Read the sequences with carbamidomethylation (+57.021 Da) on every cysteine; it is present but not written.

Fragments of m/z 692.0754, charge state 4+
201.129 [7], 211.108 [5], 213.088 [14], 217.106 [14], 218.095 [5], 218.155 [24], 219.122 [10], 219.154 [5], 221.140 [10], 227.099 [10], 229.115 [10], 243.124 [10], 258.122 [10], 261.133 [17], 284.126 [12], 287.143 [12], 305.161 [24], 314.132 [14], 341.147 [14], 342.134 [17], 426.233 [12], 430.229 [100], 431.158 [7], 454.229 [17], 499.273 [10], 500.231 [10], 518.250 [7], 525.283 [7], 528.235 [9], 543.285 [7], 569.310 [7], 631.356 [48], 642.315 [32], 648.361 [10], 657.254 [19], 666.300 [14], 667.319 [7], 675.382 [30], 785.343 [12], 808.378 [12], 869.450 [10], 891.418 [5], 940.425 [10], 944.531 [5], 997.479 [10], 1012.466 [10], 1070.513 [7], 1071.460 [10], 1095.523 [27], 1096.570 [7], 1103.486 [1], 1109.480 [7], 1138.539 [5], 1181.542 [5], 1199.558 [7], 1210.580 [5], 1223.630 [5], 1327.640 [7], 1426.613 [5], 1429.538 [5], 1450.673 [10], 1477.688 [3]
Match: IDDPTDTKPEDWEKPENIPDPDAK [fairly high, 90%]
Formula: C120H181N29O46 | Explained intensity: 39% | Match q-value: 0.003 | Measured neutral mass: 2764.272 Da
Assignments:
ion	m/z
y4	430.229
y6	642.315
y8	869.450
y10	1095.523
y11	1223.630
y16++	940.425
b2	229.115
y5-NH3	528.235
b2-H2O	211.108
PDA internal	284.126
DPT internal	314.132
PEN internal	341.147
EDW internal	431.158
PENI internal	454.229
PEDWE internal	657.254
PEDWEK internal	785.343

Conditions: organism=Oncorhynchus mykiss. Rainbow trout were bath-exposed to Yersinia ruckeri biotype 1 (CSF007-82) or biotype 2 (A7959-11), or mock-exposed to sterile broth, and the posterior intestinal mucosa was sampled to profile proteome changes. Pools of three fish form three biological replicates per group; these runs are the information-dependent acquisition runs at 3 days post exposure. Conditions of this sample: material: posterior intestinal mucosa; treatment: Yersinia ruckeri biotype 2 (A7959-11) bath exposure; time: 3 days post exposure; extract: FASP tryptic digest. Protease used: trypsin. Run on TripleTOF 5600.